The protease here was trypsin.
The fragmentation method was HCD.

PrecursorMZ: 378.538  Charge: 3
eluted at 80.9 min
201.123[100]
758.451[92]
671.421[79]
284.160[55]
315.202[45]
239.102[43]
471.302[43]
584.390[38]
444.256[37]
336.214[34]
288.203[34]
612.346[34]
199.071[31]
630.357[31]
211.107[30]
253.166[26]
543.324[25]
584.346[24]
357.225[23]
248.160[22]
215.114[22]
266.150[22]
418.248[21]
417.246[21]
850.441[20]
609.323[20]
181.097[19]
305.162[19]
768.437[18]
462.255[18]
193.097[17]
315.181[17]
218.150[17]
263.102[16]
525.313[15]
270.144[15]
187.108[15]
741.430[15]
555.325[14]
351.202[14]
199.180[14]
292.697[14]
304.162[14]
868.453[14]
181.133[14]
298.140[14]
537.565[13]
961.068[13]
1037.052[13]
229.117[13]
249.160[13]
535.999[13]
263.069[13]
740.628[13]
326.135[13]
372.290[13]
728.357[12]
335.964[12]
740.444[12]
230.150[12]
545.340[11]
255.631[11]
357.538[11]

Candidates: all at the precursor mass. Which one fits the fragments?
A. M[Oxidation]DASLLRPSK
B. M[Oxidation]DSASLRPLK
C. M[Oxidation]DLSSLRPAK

Select C (M[Oxidation]DLSSLRPAK). Series b and y, matched ions: 1 for A, 1 for B and 9 for C.

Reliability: 99%
Peak identities: 201.12 y(2)-NH3, 758.45 y(7), 671.42 y(6), 315.20 y(3), 471.30 y(4), 584.39 y(5), 444.26 internal SSLR, 336.21 y(6)++, 199.07 b(2)-CH4SO, 357.23 internal SLR, 218.15 y(2), 741.43 y(7)-NH3, 292.70 y(5)++, 263.07 b(2), 740.44 y(7)-H2O